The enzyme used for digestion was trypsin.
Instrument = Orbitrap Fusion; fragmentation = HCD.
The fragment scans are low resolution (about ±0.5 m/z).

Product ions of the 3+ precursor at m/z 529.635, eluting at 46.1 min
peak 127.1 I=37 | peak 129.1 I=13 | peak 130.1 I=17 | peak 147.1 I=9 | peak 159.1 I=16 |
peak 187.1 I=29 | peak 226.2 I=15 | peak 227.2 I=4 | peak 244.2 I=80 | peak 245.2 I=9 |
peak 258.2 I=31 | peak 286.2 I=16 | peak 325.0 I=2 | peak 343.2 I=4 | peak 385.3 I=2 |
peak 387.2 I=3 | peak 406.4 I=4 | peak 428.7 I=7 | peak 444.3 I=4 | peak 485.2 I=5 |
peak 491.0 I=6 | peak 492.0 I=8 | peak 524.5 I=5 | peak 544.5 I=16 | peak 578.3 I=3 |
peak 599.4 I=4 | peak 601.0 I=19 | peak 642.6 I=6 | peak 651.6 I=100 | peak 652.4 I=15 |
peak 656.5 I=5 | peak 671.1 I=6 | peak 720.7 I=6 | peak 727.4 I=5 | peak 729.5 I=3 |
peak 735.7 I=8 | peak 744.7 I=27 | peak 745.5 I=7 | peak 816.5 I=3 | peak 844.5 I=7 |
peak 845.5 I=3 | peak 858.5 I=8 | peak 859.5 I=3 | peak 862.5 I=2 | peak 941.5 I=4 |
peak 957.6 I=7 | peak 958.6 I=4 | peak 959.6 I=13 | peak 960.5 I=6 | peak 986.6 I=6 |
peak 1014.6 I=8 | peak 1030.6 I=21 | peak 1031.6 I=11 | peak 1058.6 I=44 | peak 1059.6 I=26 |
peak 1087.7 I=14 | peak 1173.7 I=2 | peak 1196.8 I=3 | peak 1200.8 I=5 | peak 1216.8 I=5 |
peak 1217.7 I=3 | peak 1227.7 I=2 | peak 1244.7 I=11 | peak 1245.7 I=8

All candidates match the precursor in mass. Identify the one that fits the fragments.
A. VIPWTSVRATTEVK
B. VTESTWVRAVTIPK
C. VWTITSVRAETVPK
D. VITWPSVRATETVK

Answer: C

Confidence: very high, 99%
Interpreted peaks:
129.1  y1-H2O
130.1  y1-NH3
147.1  y1
159.1  imm. W
226.2  y2-H2O
244.2  y2
258.2  a2
286.2  b2
343.2  y3
385.3  b7-H2O(2+)
387.2  b3
444.3  y4
544.5  y10(2+)
601.0  y11(2+)
651.6  y12(2+)
735.7  y13-H2O(2+)
744.7  y13(2+)
986.6  y9
1014.6  b9
1087.7  y10
1200.8  y11
1227.7  b11-NH3
1244.7  b11
1245.7  b11+i